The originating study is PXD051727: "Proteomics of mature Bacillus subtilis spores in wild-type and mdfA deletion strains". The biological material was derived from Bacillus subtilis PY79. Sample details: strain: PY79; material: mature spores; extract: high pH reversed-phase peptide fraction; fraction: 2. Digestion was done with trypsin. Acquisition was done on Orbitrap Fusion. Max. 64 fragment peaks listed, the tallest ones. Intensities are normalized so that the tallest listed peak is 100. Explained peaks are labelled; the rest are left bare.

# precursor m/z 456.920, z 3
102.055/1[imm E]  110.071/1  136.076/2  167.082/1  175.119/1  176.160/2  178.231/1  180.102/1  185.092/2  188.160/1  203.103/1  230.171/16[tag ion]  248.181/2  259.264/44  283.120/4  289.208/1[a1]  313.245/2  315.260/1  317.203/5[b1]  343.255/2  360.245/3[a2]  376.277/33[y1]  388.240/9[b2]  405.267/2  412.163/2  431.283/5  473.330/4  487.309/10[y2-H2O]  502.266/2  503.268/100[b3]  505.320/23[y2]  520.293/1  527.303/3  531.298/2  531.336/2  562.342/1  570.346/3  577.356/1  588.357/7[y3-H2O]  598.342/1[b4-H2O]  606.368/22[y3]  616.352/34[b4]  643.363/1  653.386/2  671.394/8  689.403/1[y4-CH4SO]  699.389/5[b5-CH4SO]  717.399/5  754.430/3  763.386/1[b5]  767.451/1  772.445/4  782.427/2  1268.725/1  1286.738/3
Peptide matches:
1. (tmt)-SADLM(ox)TEK(tmt)	99%
Modifications: a TMT 6/10/11-plex tag on the N-terminus, oxidation on M5 and a TMT 6/10/11-plex tag on K8
Formula: C52[13C]8H103N11[15N]2O20S
Theoretical neutral mass: 1367.7372 Da
Intensity explained: 68%
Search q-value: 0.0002
From protein: Large ribosomal subunit protein uL23 (rplW, P42924)
Protein positions: 17-24
Observed mass: 1367.738 Da
Stretches of unproven order: none